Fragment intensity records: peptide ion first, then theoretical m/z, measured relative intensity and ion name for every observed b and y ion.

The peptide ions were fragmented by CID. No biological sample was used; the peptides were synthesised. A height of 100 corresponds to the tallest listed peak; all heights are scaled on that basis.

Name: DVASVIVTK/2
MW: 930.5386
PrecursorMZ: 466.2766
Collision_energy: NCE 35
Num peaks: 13
215.10 34 b(2)
248.16 4 y(2)
286.14 9 b(3)
347.23 4 y(3)
359.23 2 y(7)^2+
373.17 5 b(4)
460.31 5 y(4)
559.38 8 y(5)
585.32 3 b(6)
646.41 23 y(6)
684.39 2 b(7)
717.45 100 y(7)
785.44 2 b(8)

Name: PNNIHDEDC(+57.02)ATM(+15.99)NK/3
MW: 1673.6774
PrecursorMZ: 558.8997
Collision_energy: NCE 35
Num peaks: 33
212.10 11 b(2)
255.12 2 y(4)^2+
261.16 9 y(2)
288.65 20 b(5)^2+
326.15 12 b(3)
346.16 55 b(6)^2+
370.66 9 y(6)^2+
408.19 12 y(3)
410.68 43 b(7)^2+
428.17 4 y(7)^2+
439.23 14 b(4)
468.20 100 b(8)^2+
492.69 9 y(8)^2+
509.24 62 y(4)
548.21 23 b(9)^2+
550.21 34 y(9)^2+
576.29 20 b(5)
580.28 46 y(5)
583.73 16 b(10)^2+
618.73 36 y(10)^2+
634.25 4 b(11)^2+
675.28 20 y(11)^2+
691.32 12 b(6)
707.77 11 b(12)^2+
732.30 64 y(12)^2+
740.31 45 y(6)
764.79 18 b(13)^2+
789.32 96 y(13)^2+
820.36 5 b(7)
855.33 25 y(7)
935.39 11 b(8)
984.38 12 y(8)
1099.40 14 y(9)

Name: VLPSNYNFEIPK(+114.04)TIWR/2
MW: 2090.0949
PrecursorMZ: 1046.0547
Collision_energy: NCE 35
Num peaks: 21
361.20 3 y(2)
474.28 2 y(3)
575.33 6 y(4)
674.35 2 b(6)
788.39 2 b(7)
817.47 2 y(5)
847.94 2 y(12)^2+
891.45 1 y(13)^2+
914.52 100 y(6)
935.46 2 b(8)
939.98 81 y(14)^2+
996.52 5 y(15)^2+
1027.60 13 y(7)
1064.50 4 b(9)
1156.65 10 y(8)
1177.59 22 b(10)
1303.72 6 y(9)
1417.76 7 y(10)
1516.78 1 b(12)
1580.82 3 y(11)
1878.95 1 y(14)

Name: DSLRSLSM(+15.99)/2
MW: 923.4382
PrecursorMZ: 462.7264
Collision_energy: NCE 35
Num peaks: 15
166.05 32 y(1)
203.07 8 b(2)
253.09 77 y(2)
316.15 4 b(3)
361.70 9 y(6)^2+
366.17 4 y(3)
380.20 1 b(7)^2+
405.21 7 y(7)^2+
453.20 24 y(4)
472.25 20 b(4)
559.28 5 b(5)
609.30 31 y(5)
672.37 100 b(6)
722.39 23 y(6)
759.40 61 b(7)

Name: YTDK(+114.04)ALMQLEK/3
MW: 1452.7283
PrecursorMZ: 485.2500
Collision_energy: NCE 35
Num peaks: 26
147.11 2 y(1)
259.15 2 y(4)^2+
265.12 11 b(2)
276.16 5 y(2)
311.65 3 b(4)^2+
324.67 24 y(5)^2+
347.16 18 b(5)^2+
380.15 2 b(3)
381.21 52 y(6)^2+
403.71 52 b(6)^2+
416.73 6 y(7)^2+
469.23 15 b(7)^2+
517.30 37 y(4)
533.26 5 b(8)^2+
537.80 5 y(8)^2+
589.80 6 b(9)^2+
595.32 53 y(9)^2+
622.28 6 b(4)
645.84 14 y(10)^2+
648.34 100 y(5)
654.32 10 b(10)^2+
693.32 24 b(5)
761.42 18 y(6)
806.40 16 b(6)
832.46 3 y(7)
937.44 2 b(7)

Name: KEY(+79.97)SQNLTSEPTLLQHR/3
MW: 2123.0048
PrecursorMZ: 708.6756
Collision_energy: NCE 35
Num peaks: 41
277.16 1 y(4)^2+
294.61 3 b(4)^2+
312.18 7 y(2)
333.71 2 y(5)^2+
384.23 2 y(6)^2+
415.66 6 b(6)^2+
432.76 54 y(7)^2+
440.24 16 y(3)
472.20 12 b(7)^2+
497.28 3 y(8)^2+
501.17 3 b(3)
522.72 26 b(8)^2+
540.79 11 y(9)^2+
553.32 23 y(4)
566.24 3 b(9)^2+
588.21 2 b(4)
591.32 13 y(10)^2+
630.76 5 b(10)^2+
647.86 5 y(11)^2+
666.40 19 y(5)
679.29 3 b(11)^2+
716.27 2 b(5)
729.81 1 b(12)^2+
767.45 11 y(6)
768.91 8 y(13)^2+
786.35 3 b(13)^2+
812.43 1 y(14)^2+
830.31 19 b(6)
842.90 3 b(14)^2+
864.51 100 y(7)
906.92 2 b(15)^2+
933.94 3 y(15)^2+
943.39 20 b(7)
975.45 9 b(16)^2+
993.55 9 y(8)
998.46 10 y(16)^2+
1044.44 9 b(8)
1080.58 18 y(9)
1131.47 4 b(9)
1181.63 8 y(10)
1260.51 20 b(10)

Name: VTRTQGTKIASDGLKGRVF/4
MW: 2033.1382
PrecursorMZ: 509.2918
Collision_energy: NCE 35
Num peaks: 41
166.09 4 y(1)
201.12 1 b(2)
303.69 12 y(5)^2+
357.22 4 b(3)
360.23 3 y(6)^2+
372.70 1 b(7)^2+
388.74 100 y(7)^2+
421.26 2 y(3)
430.92 5 y(12)^3+
436.75 4 b(8)^2+
446.26 3 y(8)^2+
458.27 3 b(4)
464.61 7 y(13)^3+
476.93 3 b(14)^3+
478.28 50 y(4)
489.77 20 y(9)^2+
493.29 12 b(9)^2+
519.63 2 b(15)^3+
525.29 21 y(10)^2+
526.30 14 y(15)^3+
528.81 6 b(10)^2+
538.64 2 b(16)^3+
559.98 4 y(16)^3+
572.33 7 b(11)^2+
581.83 64 y(11)^2+
586.33 12 b(5)
590.67 5 b(17)^3+
606.37 33 y(5)
612.01 14 y(17)^3+
623.69 12 b(18)^3+
629.84 53 b(12)^2+
643.35 10 b(6)
645.88 42 y(12)^2+
658.35 8 b(13)^2+
696.40 3 y(13)^2+
714.89 5 b(14)^2+
724.91 3 y(14)^2+
744.40 20 b(7)
776.48 4 y(7)
872.49 7 b(8)
978.54 1 y(9)

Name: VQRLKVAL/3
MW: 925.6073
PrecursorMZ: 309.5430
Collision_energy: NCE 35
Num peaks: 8
132.10 7 y(1)
203.14 2 y(2)
228.13 2 b(2)
350.25 16 y(6)^2+
362.75 4 b(6)^2+
384.24 9 b(3)
398.26 42 b(7)^2+
414.28 100 y(7)^2+

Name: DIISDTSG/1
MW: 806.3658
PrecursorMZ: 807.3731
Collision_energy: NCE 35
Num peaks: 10
264.12 1 y(3)
342.20 7 b(3)
379.15 1 y(4)
429.23 10 b(4)
466.18 22 y(5)
544.26 13 b(5)
579.26 21 y(6)
645.31 100 b(6)
692.35 1 y(7)
732.34 80 b(7)

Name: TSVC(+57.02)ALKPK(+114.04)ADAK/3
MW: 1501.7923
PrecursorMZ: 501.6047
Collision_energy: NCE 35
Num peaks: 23
147.11 1 y(1)
189.09 9 b(2)
218.15 22 y(2)
288.16 2 b(3)
372.21 10 y(6)^2+
380.70 3 b(7)^2+
404.21 1 y(4)
436.25 16 y(7)^2+
448.19 3 b(4)
492.80 14 y(8)^2+
519.22 2 b(5)
528.31 42 y(9)^2+
550.30 3 b(9)^2+
585.82 2 b(10)^2+
608.33 100 y(10)^2+
632.31 4 b(6)
643.33 43 b(11)^2+
646.35 2 y(5)
657.86 82 y(11)^2+
678.85 9 b(12)^2+
701.38 21 y(12)^2+
743.40 9 y(6)
760.40 3 b(7)

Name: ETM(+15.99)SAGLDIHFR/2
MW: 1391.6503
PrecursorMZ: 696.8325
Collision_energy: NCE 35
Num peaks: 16
322.19 16 y(2)
400.72 11 y(6)^2+
429.24 21 y(7)^2+
459.25 37 y(3)
508.27 11 y(9)^2+
536.20 5 b(5)
572.33 37 y(4)
581.79 21 y(10)^2+
632.31 32 y(11)^2+
800.44 11 y(6)
821.33 5 b(8)
857.46 100 y(7)
928.50 16 y(8)
1015.53 16 y(9)
1071.48 16 b(10)
1218.55 5 b(11)

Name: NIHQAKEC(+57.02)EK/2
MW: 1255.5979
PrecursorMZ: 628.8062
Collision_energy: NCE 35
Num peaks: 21
228.13 1 b(2)
276.16 1 y(2)
347.17 11 y(5)^2+
365.19 10 b(3)
382.68 2 y(6)^2+
436.19 10 y(3)
446.71 3 y(7)^2+
493.25 8 b(4)
515.24 100 y(8)^2+
555.75 10 b(9)^2+
564.29 21 b(5)
565.23 15 y(4)
571.78 8 y(9)^2+
692.38 4 b(6)
693.32 12 y(5)
764.36 27 y(6)
821.43 3 b(7)
892.42 20 y(7)
981.46 3 b(8)
1029.48 20 y(8)
1110.50 7 b(9)

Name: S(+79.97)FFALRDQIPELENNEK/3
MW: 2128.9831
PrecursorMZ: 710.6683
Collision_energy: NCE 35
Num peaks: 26
276.16 2 y(2)
462.14 5 b(3)
486.74 100 y(8)^2+
504.24 3 y(4)
523.23 3 b(8)^2+
533.18 3 b(4)
543.28 7 y(9)^2+
579.77 20 b(9)^2+
607.31 1 y(10)^2+
628.30 3 b(10)^2+
633.28 9 y(5)
646.26 2 b(5)
664.82 3 y(11)^2+
692.82 5 b(11)^2+
742.87 11 y(12)^2+
746.37 11 y(6)
749.36 6 b(12)^2+
799.41 9 y(13)^2+
802.36 3 b(6)
813.88 2 b(13)^2+
834.93 6 y(14)^2+
875.41 5 y(7)
908.47 6 y(15)^2+
972.46 64 y(8)
1045.45 8 b(8)
1158.53 32 b(9)

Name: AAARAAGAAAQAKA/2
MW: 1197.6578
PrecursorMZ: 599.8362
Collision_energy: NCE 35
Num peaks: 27
214.12 1 b(3)
218.15 9 y(2)
289.19 9 y(3)
320.68 2 b(8)^2+
356.20 5 b(9)^2+
370.22 1 b(4)
391.72 6 b(10)^2+
417.25 5 y(4)
441.26 10 b(5)
455.75 19 b(11)^2+
488.28 8 y(5)
491.26 17 b(12)^2+
493.28 2 y(11)^2+
512.29 6 b(6)
528.80 6 y(12)^2+
555.31 25 b(13)^2+
559.32 3 y(6)
564.32 26 y(13)^2+
569.32 9 b(7)
640.35 9 b(8)
687.38 4 y(8)
711.39 29 b(9)
758.42 5 y(9)
782.43 32 b(10)
829.45 2 y(10)
910.49 69 b(11)
981.52 100 b(12)